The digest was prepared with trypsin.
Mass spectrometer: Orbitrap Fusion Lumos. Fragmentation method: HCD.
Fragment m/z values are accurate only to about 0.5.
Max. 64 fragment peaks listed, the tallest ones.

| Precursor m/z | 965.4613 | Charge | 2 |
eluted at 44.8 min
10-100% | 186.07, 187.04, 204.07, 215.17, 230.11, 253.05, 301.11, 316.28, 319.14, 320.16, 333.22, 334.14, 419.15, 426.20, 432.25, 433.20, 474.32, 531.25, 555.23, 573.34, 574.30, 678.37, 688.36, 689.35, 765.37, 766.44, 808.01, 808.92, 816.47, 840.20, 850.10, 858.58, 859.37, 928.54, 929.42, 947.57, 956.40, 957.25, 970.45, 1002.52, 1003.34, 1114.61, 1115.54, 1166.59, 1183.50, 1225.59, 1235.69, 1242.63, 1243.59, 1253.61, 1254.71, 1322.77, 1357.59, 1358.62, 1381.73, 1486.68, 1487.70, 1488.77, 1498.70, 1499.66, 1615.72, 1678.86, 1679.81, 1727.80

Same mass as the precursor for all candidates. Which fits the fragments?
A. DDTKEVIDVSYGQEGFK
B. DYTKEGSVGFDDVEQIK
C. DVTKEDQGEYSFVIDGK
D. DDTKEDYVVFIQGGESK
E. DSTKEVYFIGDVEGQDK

Candidate C.

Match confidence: 99%
Ion assignments: 186.07 = y2-H2O | 187.04 = a2 | 204.07 = y2 | 215.17 = b2 | 301.11 = y3-H2O | 316.28 = b3 | 319.14 = y3 | 426.20 = b4-H2O | 432.25 = y4 | 433.20 = y4 M+1 | 531.25 = y5 | 555.23 = b5-H2O | 573.34 = b5 | 678.37 = y6 | 688.36 = b6 | 689.35 = b6 M+1 | 765.37 = y7 | 766.44 = y7 M+1 | 808.01 = y14++ | 816.47 = b7 | 858.58 = y15++ | 928.54 = y8 | 929.42 = y8 M+1 | 956.40 = precursor-H2O++ | 1002.52 = b9 | 1114.61 = y10 | 1115.54 = y10 M+1 | 1225.59 = y11-NH3 | 1242.63 = y11 | 1243.59 = y11 M+1 | 1357.59 = y12 | 1381.73 = b12-H2O | 1486.68 = y13 | 1498.70 = b13 | 1499.66 = b13 M+1